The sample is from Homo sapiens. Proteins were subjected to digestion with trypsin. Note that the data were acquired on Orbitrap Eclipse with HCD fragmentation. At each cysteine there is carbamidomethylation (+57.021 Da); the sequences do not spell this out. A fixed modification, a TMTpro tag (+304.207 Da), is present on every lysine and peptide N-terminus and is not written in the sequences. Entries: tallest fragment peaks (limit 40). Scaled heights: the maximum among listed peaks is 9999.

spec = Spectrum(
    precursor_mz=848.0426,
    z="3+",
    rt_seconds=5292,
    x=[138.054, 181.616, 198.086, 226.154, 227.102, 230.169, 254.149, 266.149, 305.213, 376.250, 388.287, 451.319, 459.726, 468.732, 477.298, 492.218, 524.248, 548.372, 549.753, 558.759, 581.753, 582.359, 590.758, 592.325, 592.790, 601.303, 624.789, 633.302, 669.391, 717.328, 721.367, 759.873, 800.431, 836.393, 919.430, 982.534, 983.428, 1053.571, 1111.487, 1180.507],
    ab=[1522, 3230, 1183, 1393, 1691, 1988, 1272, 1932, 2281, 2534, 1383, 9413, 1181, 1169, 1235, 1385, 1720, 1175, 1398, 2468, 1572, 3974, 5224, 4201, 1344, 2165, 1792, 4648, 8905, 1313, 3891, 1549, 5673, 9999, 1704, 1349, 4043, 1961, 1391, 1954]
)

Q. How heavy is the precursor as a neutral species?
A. It is 2541.106 Da, since (m/z − 1.00728) × 3 gives that value.

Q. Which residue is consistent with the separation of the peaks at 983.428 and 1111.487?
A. Gap of 128.059 observed, consistent with residue mass 128.059 for glutamine (Q).

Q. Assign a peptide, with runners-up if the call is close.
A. ATDEDM[Oxidation]QS[Phospho]LAS[Phospho]LMSMK
Confidence in the match: 0.99

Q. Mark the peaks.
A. 451.319: y1 | 582.359: y2 | 669.391: y3 | 800.431: y4 | 376.250: b1 | 477.298: b2 | 592.325: b3 | 721.367: b4 | 836.393: b5 | 983.428: b6 | 1111.487: b7 | 982.534: y6-H3PO4 | 1053.571: y7-H3PO4 | 919.430: b6-CH4SO | 1180.507: b8-H3PO4 | 305.213: cleaved tag

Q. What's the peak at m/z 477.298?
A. Ion b2 is the peak at m/z 477.298: the first 2 residues (AT), charge 1+.

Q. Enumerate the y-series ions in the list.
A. y1, y2, y3 and y4.